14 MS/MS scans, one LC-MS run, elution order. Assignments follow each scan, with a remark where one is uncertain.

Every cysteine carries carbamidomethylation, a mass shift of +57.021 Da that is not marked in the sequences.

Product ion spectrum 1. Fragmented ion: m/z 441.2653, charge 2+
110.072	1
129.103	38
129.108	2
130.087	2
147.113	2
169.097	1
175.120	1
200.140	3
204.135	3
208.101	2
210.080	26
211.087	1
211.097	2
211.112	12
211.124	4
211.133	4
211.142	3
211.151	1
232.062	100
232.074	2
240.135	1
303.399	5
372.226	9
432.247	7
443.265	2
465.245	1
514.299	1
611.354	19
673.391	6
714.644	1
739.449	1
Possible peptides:
1. AAKPAAPAGK 0.99
Modifications: none
Calculated mass: 880.5131 Da
Mass error: +3.4 ppm
Protein's organism: Drosophila melanogaster
Termini: one end was not made by the enzyme
Stretches of unproven order: P7-A8
Fragment matches:
m/z 129.103: y1-18
m/z 130.087: y1-17
m/z 147.113: y1
m/z 204.135: y2
m/z 211.133: b5-18(2+)
m/z 372.226: y4
m/z 443.265: y5
m/z 514.299: y6
m/z 611.354: y7
m/z 739.449: y8

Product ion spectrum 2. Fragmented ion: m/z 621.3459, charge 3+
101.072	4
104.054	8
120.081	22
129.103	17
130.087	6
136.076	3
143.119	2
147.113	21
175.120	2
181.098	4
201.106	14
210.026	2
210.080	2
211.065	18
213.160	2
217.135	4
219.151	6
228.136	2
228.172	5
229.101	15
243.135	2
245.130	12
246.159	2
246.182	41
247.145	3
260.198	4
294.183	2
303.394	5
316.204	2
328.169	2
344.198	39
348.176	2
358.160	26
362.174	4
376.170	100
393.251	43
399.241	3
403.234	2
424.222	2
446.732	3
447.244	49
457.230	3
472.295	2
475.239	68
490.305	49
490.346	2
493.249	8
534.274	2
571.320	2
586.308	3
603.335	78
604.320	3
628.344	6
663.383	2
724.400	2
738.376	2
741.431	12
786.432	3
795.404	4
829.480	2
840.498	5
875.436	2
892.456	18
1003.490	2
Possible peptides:
1. KTVNQGIVQPGSNLNYK at M+2 0.90
Modifications: none
Calculated mass: 1858.9901 Da
Protein's organism: Drosophila melanogaster
Stretches of unproven order: K1-Q5, S12-L14, N15-Y16
Fragment matches:
m/z 101.072: imm Q
m/z 129.103: y1-18
m/z 130.087: y1-17
m/z 136.076: imm Y
m/z 147.113: y1
m/z 424.222: y3
m/z 446.732: y8(2+)
m/z 571.320: b5
m/z 628.344: b6
m/z 724.400: b7-17
m/z 738.376: y6
m/z 741.431: b7
m/z 795.404: y7
m/z 840.498: b8
m/z 875.436: y8-17
m/z 892.456: y8
m/z 1003.490: y9-17

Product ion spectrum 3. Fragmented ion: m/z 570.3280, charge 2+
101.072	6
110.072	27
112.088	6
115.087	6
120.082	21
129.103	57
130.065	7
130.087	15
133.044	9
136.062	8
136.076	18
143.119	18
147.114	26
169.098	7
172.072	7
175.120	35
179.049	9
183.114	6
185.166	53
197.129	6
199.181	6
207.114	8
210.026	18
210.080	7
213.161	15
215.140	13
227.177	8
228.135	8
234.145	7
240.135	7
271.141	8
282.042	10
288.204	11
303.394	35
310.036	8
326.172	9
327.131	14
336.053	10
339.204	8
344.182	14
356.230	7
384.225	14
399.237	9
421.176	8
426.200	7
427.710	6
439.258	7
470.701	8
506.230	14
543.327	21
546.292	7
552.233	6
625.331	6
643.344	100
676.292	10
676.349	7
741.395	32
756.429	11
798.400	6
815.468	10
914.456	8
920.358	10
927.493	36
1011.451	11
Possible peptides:
1. LVGNIPGGDVAK 0.90
Modifications: none
Calculated mass: 1138.6346 Da
Mass error: +6.0 ppm
Protein's organism: Drosophila melanogaster
Termini: one end was not made by the enzyme
Stretches of unproven order: L1-V2, G3-N4, G7-A11
Fragment matches:
m/z 129.103: y1-18
m/z 130.087: y1-17
m/z 147.114: y1
m/z 185.166: a2
m/z 213.161: b2
m/z 271.141: VGN internal
m/z 327.131: PGGD internal
m/z 356.230: a4
m/z 384.225: b4
m/z 426.200: PGGDV internal
m/z 546.292: y6
m/z 625.331: y7-18
m/z 643.344: y7
m/z 756.429: y8
m/z 927.493: y10

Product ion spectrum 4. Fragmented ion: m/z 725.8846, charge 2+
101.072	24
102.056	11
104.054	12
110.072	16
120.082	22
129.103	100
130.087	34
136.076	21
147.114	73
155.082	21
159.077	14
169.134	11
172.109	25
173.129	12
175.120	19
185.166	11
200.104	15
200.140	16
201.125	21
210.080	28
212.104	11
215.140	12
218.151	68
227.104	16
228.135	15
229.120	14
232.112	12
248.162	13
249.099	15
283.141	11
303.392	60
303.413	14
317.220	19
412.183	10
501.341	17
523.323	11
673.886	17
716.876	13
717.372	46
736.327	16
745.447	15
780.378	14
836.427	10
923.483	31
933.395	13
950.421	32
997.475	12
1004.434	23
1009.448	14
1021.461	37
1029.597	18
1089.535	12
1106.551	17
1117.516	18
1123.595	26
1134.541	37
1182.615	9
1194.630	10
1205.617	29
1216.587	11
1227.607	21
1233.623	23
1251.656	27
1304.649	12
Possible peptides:
1. QAGATVADVDALVAK + a sodium ion in place of a proton (+21.982 Da) (site open) 0.90
Protein's organism: Drosophila melanogaster
Fragment matches:
m/z 101.072: a1
m/z 129.103: y1-18
m/z 130.087: y1-17
m/z 147.114: y1
m/z 172.109: a2
m/z 200.104: b2
m/z 200.140: y2-18
m/z 201.125: y2-17
m/z 218.151: y2
m/z 317.220: y3
m/z 412.183: b5-17
m/z 501.341: y5
m/z 716.876: precursor-18(2+)
m/z 717.372: precursor-17(2+)
m/z 736.327: b8
m/z 923.483: y9
m/z 933.395: b10-17
m/z 950.421: b10
m/z 1004.434: b11-17
m/z 1021.461: b11
m/z 1106.551: a12
m/z 1117.516: b12-17
m/z 1123.595: y11
m/z 1134.541: b12
m/z 1194.630: y12
m/z 1205.617: a13
m/z 1216.587: b13-17
m/z 1233.623: b13
m/z 1251.656: y13
m/z 1304.649: b14

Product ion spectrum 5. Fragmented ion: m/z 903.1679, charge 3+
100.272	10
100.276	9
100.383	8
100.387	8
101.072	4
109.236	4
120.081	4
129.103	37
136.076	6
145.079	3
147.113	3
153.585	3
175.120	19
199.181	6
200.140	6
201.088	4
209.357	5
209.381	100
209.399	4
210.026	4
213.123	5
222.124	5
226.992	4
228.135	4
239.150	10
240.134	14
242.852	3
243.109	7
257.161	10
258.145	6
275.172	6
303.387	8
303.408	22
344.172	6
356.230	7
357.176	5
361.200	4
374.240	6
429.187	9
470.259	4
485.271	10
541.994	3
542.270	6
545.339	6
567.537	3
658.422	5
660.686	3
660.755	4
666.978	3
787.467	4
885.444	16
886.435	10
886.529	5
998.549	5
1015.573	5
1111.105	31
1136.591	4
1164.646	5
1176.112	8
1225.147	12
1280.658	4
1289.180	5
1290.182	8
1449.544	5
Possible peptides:
1. KQVEPETRPLGQQQAEVELTAVVR at M+2 0.90
Modifications: none
Calculated mass: 2704.4508 Da
Stretches of unproven order: P5-A15, T20-V23
Fragment matches:
m/z 101.072: imm Q
m/z 175.120: y1
m/z 239.150: b2-18
m/z 240.134: b2-17
m/z 257.161: b2
m/z 356.230: b3
m/z 357.176: QVE internal
m/z 485.271: b4
m/z 545.339: y5
m/z 658.422: y6
m/z 787.467: y7
m/z 886.529: y8
m/z 998.549: y9-17
m/z 1015.573: y9
m/z 1111.105: y20(2+)
m/z 1225.147: y22(2+)
m/z 1280.658: y23-17(2+)
m/z 1289.180: y23(2+)

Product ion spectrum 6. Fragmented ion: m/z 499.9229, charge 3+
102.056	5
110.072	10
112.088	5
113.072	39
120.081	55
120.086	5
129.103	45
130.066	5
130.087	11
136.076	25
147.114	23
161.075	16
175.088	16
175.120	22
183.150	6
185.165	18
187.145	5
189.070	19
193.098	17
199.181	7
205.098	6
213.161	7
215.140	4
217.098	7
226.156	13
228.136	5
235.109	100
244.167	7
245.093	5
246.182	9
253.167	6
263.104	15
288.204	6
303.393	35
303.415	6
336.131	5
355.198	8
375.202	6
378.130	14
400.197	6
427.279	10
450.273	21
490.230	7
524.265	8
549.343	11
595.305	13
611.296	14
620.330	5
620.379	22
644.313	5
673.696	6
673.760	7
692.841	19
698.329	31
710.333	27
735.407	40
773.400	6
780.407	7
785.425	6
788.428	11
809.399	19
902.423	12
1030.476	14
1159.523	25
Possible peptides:
1. IPKEQGFSSFW(ox)R 0.75
2. other 0.25
Fragment matches:
m/z 102.056: imm E
m/z 112.088: imm R-17
m/z 120.081: imm F
m/z 175.120: y1
m/z 183.150: a2
m/z 355.198: PKE internal
m/z 450.273: b4-18
m/z 524.265: y3
m/z 611.296: y4
m/z 644.313: y10(2+)
m/z 692.841: y11(2+)
m/z 698.329: y5
m/z 902.423: y7
m/z 1030.476: y8
m/z 1159.523: y9

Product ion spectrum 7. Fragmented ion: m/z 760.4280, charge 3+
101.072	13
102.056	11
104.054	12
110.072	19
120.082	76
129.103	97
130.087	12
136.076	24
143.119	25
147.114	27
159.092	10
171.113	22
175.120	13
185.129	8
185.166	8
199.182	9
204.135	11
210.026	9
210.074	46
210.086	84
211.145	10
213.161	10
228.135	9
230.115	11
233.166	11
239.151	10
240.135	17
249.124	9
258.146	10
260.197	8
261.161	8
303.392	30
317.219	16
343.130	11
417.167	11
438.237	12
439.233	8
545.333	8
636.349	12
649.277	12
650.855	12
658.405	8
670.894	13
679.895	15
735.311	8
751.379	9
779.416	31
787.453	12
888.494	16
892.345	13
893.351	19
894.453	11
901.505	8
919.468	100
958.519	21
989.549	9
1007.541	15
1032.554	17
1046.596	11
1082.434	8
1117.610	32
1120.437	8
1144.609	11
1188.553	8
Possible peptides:
1. RQILFETTQKIPADGSLFGR at M+2 0.90
Modifications: none
Calculated mass: 2276.2277 Da
Protein's organism: Drosophila melanogaster
Stretches of unproven order: R1-F5, P12-A13, G15-G19
Fragment matches:
m/z 101.072: imm Q
m/z 102.056: imm E
m/z 120.082: imm F
m/z 175.120: y1
m/z 240.135: GSL-18 internal
m/z 258.146: GSL internal
m/z 636.349: y6
m/z 658.405: b5
m/z 670.894: b11-18(2+)
m/z 679.895: b11(2+)
m/z 751.379: y7
m/z 787.453: b6
m/z 888.494: b7
m/z 919.468: y9
m/z 989.549: b8
m/z 1032.554: y10
m/z 1117.610: b9

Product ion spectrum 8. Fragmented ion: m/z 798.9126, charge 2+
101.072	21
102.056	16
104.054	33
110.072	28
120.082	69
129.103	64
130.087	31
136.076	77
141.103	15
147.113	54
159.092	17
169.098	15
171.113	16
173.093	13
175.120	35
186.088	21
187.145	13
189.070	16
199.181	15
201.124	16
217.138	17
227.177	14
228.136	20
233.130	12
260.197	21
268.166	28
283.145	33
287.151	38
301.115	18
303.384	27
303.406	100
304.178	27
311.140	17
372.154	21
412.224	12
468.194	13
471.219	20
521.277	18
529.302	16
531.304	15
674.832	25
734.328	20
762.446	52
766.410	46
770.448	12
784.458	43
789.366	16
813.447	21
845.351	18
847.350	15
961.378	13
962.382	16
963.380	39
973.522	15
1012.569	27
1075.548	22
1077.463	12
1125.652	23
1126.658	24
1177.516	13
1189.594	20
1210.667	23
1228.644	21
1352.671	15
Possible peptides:
1. FRPAMPLFDNM(ox)IK at M+1 0.99
Modifications: oxidation on M11
Calculated mass: 1594.8000 Da
Protein's organism: Drosophila melanogaster
Stretches of unproven order: F1-R2, P3-L7, F8-D9
Fragment matches:
m/z 104.054: imm M
m/z 120.082: imm F
m/z 129.103: y1-18
m/z 130.087: y1-17
m/z 147.113: y1
m/z 260.197: y2
m/z 287.151: b2-17
m/z 304.178: b2
m/z 521.277: y4
m/z 766.410: precursor-64(2+)
m/z 813.447: b7
m/z 1075.548: b9
m/z 1189.594: b10
m/z 1228.644: y11-64

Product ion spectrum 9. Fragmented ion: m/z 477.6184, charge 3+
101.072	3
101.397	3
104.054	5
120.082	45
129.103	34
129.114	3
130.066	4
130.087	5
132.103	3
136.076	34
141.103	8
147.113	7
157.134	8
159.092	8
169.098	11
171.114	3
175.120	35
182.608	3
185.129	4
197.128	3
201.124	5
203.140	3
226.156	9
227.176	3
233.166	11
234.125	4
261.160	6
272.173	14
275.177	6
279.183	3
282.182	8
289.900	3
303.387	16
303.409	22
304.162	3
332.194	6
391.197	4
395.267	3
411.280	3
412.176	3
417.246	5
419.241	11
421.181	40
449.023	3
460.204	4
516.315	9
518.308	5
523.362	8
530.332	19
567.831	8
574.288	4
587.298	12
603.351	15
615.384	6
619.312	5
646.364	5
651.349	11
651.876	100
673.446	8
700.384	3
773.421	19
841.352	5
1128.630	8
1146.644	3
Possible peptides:
1. KPAIIIGADLLER + a sodium ion in place of a proton (+21.982 Da) (site open) 0.90
Fragment matches:
m/z 129.114: imm R
m/z 175.120: y1
m/z 197.128: b4-17(2+)
m/z 226.156: b2
m/z 279.183: b3-18
m/z 282.182: PAI internal
m/z 304.162: y2
m/z 395.267: PAII internal
m/z 417.246: y3
m/z 523.362: b5
m/z 530.332: y4
m/z 567.831: y10(2+)
m/z 603.351: y11(2+)
m/z 651.876: y12(2+)

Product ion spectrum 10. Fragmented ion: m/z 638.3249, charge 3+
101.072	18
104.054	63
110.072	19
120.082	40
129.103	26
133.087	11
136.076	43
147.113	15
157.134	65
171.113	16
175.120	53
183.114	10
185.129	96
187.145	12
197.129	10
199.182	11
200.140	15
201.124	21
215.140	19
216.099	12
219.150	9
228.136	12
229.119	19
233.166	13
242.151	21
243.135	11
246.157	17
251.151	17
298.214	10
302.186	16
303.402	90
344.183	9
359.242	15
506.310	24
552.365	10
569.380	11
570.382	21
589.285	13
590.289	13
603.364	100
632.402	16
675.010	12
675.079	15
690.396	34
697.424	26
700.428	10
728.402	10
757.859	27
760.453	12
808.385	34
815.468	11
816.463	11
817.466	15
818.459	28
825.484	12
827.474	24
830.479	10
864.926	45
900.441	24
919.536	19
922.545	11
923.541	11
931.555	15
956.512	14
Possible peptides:
1. IALTGGVENMSQSPFIAR, carrying a sodium ion in place of a proton (+21.982 Da) at an undetermined site 0.90
Protein's organism: Drosophila melanogaster
Fragment matches:
m/z 101.072: imm Q
m/z 104.054: imm M
m/z 120.082: imm F
m/z 157.134: a2
m/z 175.120: y1
m/z 185.129: b2
m/z 187.145: LT-28 internal
m/z 197.129: LT-18 internal
m/z 215.140: LT internal
m/z 216.099: SQ internal
m/z 246.157: y2
m/z 298.214: b3
m/z 302.186: y5(2+)
m/z 359.242: y3
m/z 506.310: y4
m/z 603.364: y5
m/z 690.396: y6
m/z 757.859: y14(2+)
m/z 808.385: y15(2+)
m/z 818.459: y7
m/z 864.926: y16(2+)
m/z 900.441: y17(2+)

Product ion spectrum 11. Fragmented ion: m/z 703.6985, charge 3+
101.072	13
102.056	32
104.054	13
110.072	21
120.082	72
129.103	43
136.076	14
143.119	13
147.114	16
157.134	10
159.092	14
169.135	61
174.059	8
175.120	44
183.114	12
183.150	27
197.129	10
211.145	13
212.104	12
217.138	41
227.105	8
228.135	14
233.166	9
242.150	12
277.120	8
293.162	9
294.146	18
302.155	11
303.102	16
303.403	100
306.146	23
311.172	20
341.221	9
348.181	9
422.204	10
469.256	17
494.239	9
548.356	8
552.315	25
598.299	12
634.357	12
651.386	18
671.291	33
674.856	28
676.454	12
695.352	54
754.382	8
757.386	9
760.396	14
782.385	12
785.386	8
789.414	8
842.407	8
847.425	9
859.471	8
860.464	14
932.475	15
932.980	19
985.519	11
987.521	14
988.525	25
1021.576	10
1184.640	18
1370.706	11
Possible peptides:
1. LMGLGEHWYTEDKFILR at M+1 0.99
Modifications: none
Calculated mass: 2107.0561 Da
Protein's organism: Drosophila melanogaster
Stretches of unproven order: L1-M2, G5-E6, T10-D12, F14-L16
Fragment matches:
m/z 102.056: imm E
m/z 104.054: imm M
m/z 110.072: imm H
m/z 120.082: imm F
m/z 136.076: imm Y
m/z 159.092: imm W
m/z 175.120: y1
m/z 217.138: a2
m/z 228.135: GLG internal
m/z 302.155: b3
m/z 548.356: y4
m/z 676.454: y5
m/z 754.382: y11(2+)
m/z 847.425: y13(2+)
m/z 932.475: y15(2+)
m/z 932.980: y15(2+) iso1
m/z 1021.576: y8
m/z 1184.640: y9
m/z 1370.706: y10

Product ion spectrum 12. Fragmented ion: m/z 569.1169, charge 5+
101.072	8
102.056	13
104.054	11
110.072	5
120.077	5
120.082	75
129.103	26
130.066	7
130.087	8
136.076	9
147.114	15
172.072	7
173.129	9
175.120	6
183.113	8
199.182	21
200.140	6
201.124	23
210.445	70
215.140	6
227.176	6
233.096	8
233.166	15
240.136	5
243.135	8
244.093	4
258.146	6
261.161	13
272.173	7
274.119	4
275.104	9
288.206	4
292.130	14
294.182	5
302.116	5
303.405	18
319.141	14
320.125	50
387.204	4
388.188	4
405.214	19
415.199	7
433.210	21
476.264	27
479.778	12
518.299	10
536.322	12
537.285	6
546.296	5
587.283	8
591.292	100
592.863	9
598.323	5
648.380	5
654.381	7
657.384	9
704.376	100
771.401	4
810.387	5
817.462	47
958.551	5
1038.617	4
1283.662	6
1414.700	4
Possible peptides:
1. LLQNEVLSRDDMIELLGPRPFKEK at M+1 0.90
Modifications: none
Calculated mass: 2839.5266 Da
Protein's organism: Drosophila melanogaster
Stretches of unproven order: Q3-E5, V6-D11, G17-R19, P20-E23
Fragment matches:
m/z 101.072: imm Q
m/z 102.056: imm E
m/z 104.054: imm M
m/z 120.082: imm F
m/z 129.103: y1-18
m/z 130.087: y1-17
m/z 147.114: y1
m/z 199.182: a2
m/z 227.176: b2
m/z 258.146: y2-18
m/z 387.204: FKE-18 internal
m/z 405.214: FKE internal
m/z 479.778: y8(2+)
m/z 518.299: b9-18(2+)
m/z 536.322: y9(2+)
m/z 546.296: y23(5+)
m/z 592.863: y10(2+)
m/z 598.323: b5
m/z 648.380: y5
m/z 657.384: y11(2+)
m/z 958.551: y8
m/z 1283.662: b11
m/z 1414.700: b12

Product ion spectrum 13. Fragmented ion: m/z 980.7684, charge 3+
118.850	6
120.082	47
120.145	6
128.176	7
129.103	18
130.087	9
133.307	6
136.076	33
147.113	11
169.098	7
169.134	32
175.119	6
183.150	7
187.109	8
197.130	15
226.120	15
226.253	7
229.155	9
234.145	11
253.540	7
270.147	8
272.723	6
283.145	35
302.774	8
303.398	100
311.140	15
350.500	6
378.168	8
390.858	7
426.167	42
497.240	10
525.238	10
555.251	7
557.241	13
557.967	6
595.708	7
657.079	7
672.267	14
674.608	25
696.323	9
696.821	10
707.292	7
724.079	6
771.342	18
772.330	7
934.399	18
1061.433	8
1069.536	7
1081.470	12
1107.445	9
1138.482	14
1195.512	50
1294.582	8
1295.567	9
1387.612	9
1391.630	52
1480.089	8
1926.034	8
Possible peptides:
1. FYDVFDADSVNSSTPVGGFYVDCYSK at M+1 0.95
Modifications: only the fixed ones
Calculated mass: 2938.2644 Da
Protein's organism: Drosophila melanogaster
Stretches of unproven order: F1-Y2, F5-T14, C23-Y24
Fragment matches:
m/z 120.082: imm F
m/z 129.103: y1-18
m/z 130.087: y1-17
m/z 136.076: imm Y
m/z 147.113: y1
m/z 169.098: SV-18 internal
m/z 169.134: PV-28 internal
m/z 187.109: SV internal
m/z 197.130: PV internal
m/z 234.145: y2
m/z 283.145: a2
m/z 311.140: b2
m/z 378.168: YDV internal
m/z 426.167: b3
m/z 497.240: a4
m/z 525.238: b4
m/z 557.241: y4
m/z 672.267: y5
m/z 696.323: y12(2+)
m/z 696.821: y12(2+) iso1
m/z 771.342: y6
m/z 934.399: y7
m/z 1081.470: y8
m/z 1138.482: y9
m/z 1195.512: y10
m/z 1294.582: y11
m/z 1387.612: y25-18(2+)
m/z 1391.630: y12

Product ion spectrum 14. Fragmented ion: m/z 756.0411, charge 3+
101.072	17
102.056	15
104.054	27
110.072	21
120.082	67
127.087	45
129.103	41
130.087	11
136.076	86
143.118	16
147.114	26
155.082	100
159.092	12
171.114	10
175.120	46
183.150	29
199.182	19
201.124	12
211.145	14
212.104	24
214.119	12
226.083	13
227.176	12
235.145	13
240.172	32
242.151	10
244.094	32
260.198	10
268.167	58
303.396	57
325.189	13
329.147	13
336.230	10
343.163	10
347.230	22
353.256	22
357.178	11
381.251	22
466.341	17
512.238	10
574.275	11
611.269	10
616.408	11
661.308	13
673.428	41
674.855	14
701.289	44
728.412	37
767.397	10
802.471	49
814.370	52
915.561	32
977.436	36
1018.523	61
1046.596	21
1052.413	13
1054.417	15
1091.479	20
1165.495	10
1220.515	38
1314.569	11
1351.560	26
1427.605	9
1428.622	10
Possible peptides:
1. (fo)-TREGNDLYNEMIEGGVISLK 0.60
2. other 0.40
Fragment matches:
m/z 102.056: a1
m/z 104.054: imm M
m/z 129.103: y1-18
m/z 130.087: y1-17
m/z 136.076: imm Y
m/z 147.114: y1
m/z 214.119: GGV internal
m/z 226.083: EGG-18 internal
m/z 244.094: EGG internal
m/z 260.198: y2
m/z 343.163: NDL internal
m/z 347.230: y3
m/z 357.178: IEGG internal
m/z 616.408: y6
m/z 673.428: y7
m/z 701.289: b6
m/z 802.471: y8
m/z 814.370: b7
m/z 915.561: y9
m/z 977.436: b8
m/z 1046.596: y10
m/z 1091.479: b9
m/z 1220.515: b10
m/z 1351.560: b11

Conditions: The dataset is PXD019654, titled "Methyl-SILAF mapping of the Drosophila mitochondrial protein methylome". Sampled organism(s): Drosophila melanogaster. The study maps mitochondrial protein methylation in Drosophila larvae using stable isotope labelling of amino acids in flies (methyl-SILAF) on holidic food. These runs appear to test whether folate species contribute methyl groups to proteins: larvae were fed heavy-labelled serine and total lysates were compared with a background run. Larvae grown on holidic food with light or isotope-labelled serine; total larval proteins reduced, alkylated, trypsin-digested, desalted on C18; LC-MS/MS on Q Exactive HF. The proteins underwent trypsin digestion. The experiment used HCD for fragmentation.